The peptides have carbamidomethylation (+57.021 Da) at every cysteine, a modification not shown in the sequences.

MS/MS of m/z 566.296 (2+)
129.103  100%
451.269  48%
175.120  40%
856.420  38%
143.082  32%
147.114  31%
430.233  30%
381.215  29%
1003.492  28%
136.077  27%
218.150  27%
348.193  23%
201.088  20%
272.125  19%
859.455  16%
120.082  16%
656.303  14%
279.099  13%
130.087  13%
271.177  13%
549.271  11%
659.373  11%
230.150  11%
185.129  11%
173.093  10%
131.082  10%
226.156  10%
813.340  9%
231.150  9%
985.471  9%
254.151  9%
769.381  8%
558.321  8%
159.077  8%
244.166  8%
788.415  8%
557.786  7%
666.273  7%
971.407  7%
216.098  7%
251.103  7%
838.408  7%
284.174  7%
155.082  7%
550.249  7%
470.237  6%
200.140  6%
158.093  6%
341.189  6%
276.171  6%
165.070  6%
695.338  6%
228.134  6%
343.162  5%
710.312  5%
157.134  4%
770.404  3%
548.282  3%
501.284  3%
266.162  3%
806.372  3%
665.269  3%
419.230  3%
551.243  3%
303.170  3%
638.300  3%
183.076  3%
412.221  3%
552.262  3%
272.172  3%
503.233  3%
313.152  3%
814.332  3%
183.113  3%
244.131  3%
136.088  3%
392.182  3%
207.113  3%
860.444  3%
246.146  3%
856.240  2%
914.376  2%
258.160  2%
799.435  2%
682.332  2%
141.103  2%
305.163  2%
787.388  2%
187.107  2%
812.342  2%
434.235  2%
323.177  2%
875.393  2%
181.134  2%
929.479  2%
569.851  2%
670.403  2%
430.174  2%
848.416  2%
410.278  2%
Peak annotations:
y1 +K 147.11
y2 +H 284.17
y3 +G 341.19
y4 +E 470.24
y6 +GE 656.30
y7 +L 769.38
y8 +S 856.42
y9 +F 1003.49
b2 +KF 276.17
b8 848.42
b9 +H 985.47
y1-H2O 129.10
y1-NH3 130.09
y2-H2O 266.16
y6-H2O 638.30
y8-H2O 838.41
b2-H2O 258.16
precursor-NH3++ 557.79
int(FSL) 348.19
Imm-F 120.08
Putative peptide: KFSLGEEGHK, almost certain
Modified residues: none
Formula: C50H78N14O16
Share of listed intensity explained: 34%
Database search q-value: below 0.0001
Neutral mass: 1130.577 Da

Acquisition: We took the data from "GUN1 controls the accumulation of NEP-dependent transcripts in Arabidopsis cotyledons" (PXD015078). Source organism: Arabidopsis thaliana. Soluble proteins from ground 6 DAS seedlings in HEPES buffer, short SDS-PAGE, in-gel trypsin digestion; nanoLC on a 40 cm C18 column, 60 min gradient, Q Exactive HF DDA (top 30). Sample conditions: strain: Col-0; genotype: wild type; material: seedlings (cotyledons); treatment: lincomycin; time: 6 days after sowing; extract: soluble protein fraction. Digestion enzyme: trypsin.